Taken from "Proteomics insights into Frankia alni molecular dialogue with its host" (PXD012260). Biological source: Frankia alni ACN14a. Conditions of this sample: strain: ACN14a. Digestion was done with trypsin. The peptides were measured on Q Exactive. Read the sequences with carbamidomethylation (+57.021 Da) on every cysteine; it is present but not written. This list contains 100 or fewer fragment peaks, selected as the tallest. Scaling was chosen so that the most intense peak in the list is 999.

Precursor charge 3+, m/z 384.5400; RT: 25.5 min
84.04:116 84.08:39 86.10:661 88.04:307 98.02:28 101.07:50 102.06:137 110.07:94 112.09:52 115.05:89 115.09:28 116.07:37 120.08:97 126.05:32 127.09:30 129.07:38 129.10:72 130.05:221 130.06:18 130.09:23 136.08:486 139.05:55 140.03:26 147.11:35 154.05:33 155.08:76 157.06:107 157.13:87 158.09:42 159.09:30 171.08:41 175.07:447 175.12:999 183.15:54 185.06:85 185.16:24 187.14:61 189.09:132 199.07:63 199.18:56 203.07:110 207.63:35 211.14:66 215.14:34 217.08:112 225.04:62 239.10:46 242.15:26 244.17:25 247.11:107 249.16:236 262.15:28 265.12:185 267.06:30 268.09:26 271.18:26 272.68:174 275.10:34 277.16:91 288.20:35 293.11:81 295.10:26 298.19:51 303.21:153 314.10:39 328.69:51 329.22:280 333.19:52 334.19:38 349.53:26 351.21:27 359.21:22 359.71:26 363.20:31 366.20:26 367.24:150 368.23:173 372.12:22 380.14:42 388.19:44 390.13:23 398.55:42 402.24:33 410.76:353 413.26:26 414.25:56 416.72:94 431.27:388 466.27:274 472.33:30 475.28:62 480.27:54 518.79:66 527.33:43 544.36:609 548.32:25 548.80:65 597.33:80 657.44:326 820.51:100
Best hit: DSEYLLQKR
How sure: secure
Share of listed intensity explained: 70% | Cleavages seen: 8 of 8 | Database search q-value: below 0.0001 | Source protein: Small ribosomal subunit protein uS4 (rpsD, Q0RRP4) | Location: 50-58 | Protein's organism: Frankia alni | Observed mass: 1150.598 Da | Order taken from the database: none
Peak identities:
84.04 immonium E-H2O
84.08 immonium K-NH3
86.10 immonium L/I
88.04 a1
101.07 immonium Q
102.06 immonium E
112.09 immonium R-NH3
136.08 immonium Y
158.09 y1-NH3
175.07 a2
175.12 y1
185.06 b2-H2O
189.09 internal SE-CO
199.07 internal SE-H2O
203.07 b2
207.63 y3-NH3(2+)
217.08 internal SE
242.15 internal LQ
249.16 internal YL-CO
265.12 internal EY-CO
272.68 y4(2+)
275.10 internal EY-H2O
277.16 internal YL
293.11 internal EY
303.21 y2
314.10 b3-H2O
329.22 y5(2+)
402.24 y6-NH3(2+)
410.76 y6(2+)
413.26 y3-H2O
414.25 y3-NH3
431.27 y3
466.27 y7-H2O(2+)
475.28 y7(2+)
518.79 y8(2+)
527.33 y4-NH3
544.36 y4
657.44 y5
820.51 y6